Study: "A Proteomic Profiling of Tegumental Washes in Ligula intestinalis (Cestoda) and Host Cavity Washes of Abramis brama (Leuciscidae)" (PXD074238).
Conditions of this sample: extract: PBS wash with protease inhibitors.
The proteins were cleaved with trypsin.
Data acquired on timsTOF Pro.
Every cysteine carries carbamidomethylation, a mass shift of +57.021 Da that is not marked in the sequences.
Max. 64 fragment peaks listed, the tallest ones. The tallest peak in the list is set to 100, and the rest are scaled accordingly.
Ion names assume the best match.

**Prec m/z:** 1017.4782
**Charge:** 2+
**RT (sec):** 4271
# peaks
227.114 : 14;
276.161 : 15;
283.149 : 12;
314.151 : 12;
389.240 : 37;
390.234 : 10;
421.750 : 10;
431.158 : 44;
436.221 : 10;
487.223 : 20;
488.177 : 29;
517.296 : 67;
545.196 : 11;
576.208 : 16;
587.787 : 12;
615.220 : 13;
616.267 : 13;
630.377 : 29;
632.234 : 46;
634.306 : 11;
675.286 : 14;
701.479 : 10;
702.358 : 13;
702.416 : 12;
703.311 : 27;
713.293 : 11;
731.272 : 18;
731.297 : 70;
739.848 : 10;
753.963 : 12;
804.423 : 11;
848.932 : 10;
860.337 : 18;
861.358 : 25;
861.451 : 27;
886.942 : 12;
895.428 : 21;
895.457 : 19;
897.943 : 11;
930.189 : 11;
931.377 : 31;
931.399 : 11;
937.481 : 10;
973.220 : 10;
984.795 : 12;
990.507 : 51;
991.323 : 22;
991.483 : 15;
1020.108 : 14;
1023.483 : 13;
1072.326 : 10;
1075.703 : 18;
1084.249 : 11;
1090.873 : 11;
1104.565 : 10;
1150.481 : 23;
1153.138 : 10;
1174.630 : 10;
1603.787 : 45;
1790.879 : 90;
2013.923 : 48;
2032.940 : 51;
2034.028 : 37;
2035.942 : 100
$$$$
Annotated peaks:
b7	731.297
y4	517.296
y8	990.507
b6	632.234
y15	1603.787
b3	431.158
y3	389.240
b9	931.377
b4	488.177
y5	630.377
y7	861.451
y16^2+	895.457
b8	860.337
y2	276.161
y16-NH3^2+	886.942
b7-H2O	713.293
y10	1174.630
Sequence: DEWGSGVEALECALQLEK [99%]
Molecular formula: C87H136N22O32S
Precursor mass error: +0.3 ppm
Share of listed intensity explained: 39%
Cleavages seen: 13 of 17
Neutral mass: 2032.942 Da
Residues the ladder does not order: D1-E2, S5-G6, C12-A13, E17-K18